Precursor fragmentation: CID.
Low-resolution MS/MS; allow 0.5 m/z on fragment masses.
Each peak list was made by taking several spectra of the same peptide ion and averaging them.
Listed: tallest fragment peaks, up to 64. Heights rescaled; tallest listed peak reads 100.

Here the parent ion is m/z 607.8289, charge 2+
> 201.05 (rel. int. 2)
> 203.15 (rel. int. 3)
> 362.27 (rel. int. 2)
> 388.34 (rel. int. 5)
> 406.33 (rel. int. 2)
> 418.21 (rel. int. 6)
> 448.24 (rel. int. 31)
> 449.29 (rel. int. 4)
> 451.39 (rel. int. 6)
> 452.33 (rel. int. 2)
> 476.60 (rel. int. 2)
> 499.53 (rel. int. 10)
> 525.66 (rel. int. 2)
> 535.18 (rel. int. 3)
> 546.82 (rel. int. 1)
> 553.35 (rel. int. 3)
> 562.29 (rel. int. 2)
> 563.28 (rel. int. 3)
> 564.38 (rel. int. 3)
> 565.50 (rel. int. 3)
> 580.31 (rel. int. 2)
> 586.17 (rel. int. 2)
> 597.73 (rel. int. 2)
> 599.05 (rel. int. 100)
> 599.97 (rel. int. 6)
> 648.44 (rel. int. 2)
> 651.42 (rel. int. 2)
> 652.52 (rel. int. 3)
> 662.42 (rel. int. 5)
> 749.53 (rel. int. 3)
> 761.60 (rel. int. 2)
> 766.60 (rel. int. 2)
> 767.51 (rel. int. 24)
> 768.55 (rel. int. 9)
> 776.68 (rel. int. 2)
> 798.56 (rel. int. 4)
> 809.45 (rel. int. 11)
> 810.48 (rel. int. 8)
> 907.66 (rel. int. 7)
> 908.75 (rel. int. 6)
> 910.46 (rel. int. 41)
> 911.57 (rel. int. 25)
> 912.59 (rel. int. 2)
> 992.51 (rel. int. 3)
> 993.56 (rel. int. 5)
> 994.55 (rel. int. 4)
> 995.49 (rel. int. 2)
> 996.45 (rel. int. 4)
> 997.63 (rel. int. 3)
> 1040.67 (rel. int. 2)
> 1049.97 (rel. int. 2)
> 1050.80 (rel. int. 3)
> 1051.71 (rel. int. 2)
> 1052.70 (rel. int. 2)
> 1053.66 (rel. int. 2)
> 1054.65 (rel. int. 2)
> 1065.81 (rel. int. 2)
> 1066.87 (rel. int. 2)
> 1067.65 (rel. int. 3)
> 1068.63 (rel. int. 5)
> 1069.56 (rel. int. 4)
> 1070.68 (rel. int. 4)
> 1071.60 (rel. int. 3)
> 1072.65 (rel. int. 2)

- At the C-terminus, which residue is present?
  Arginine (R).

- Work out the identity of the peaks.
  {"406.33": "b1", "448.24": "y3", "449.29": "y3 M+1", "553.35": "b2", "563.28": "y4", "599.05": "parent-18^2", "652.52": "b3", "662.42": "y5", "749.53": "b4-18", "767.51": "b4", "768.55": "b4 M+1", "809.45": "y6", "910.46": "b5-17", "911.57": "b5-17 M+1"}

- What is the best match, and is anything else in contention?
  {"(itraq8)-TFVDC(cam)LR": 0.98}

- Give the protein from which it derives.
  Fructose-bisphosphate aldolase 3, chloroplastic (FBA3, Q9ZU52), residues 124 to 130.

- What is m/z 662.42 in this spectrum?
  The signal at m/z 662.42 is annotated y5: the last 5 residues (VDCLR), charge 1+.

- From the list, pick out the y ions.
  y3, y4, y5 and y6.